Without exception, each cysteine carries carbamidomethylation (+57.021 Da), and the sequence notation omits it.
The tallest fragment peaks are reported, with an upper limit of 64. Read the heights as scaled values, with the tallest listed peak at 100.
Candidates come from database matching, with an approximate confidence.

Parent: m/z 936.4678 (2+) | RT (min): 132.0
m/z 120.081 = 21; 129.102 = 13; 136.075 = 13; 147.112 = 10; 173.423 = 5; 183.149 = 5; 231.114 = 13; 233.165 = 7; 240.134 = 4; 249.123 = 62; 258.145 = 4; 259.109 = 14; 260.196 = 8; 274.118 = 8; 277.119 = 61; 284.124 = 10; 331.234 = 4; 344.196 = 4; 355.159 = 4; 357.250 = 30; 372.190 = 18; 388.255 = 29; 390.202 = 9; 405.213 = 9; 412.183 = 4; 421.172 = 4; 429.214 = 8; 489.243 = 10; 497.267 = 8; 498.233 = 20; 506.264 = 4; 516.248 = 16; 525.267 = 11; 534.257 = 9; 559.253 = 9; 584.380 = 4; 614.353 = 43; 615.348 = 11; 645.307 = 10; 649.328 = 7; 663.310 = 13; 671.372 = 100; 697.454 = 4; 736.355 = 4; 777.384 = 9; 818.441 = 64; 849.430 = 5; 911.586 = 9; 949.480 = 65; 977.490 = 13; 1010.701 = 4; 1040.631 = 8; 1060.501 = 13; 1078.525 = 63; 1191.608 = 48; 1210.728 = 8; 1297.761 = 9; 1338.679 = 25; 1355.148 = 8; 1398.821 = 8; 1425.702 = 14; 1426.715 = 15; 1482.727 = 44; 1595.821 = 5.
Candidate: EFIGSFLEMFGPEGALK
Confidence: 99%
Error: +1.9 ppm | Source protein: Choline-phosphate cytidylyltransferase A (PCYT1A, P49585) | Location: 284-300 | Protein's organism: Homo sapiens | Observed mass: 1870.921 Da | Stretches of unproven order: E1-F2, P12-E13
Matched peaks:
  147.112 y1
  260.196 y2
  331.234 y3
  388.255 y4
  614.353 y6
  671.372 y7
  818.441 y8
  949.480 y9
  1078.525 y10
  1191.608 y11
  1338.679 y12
  1425.702 y13
  1482.727 y14
  1595.821 y15
  277.119 b2
  390.202 b3
  534.257 b5
  129.102 y1-H2O
  259.109 b2-H2O
  372.190 b3-H2O
  429.214 b4-H2O
  516.248 b5-H2O
  663.310 b6-H2O
  249.123 a2
  506.264 a5
  240.134 int(IGS-H2O)
  258.145 int(IGS)
  284.124 int(GPE)
  355.159 int(PEGA)
  405.213 int(FIGS)
  120.081 imm(F)
  1426.715 y13 13C

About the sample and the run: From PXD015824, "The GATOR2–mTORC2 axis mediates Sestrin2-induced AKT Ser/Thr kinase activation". organism=Homo sapiens. The sample: strain: HepG2; material: cell lysate; extract: anti-Flag pull-down; time: 24 h after adenovirus. enzyme=trypsin. The fragmentation method was HCD, and the measurements were made on Orbitrap Fusion.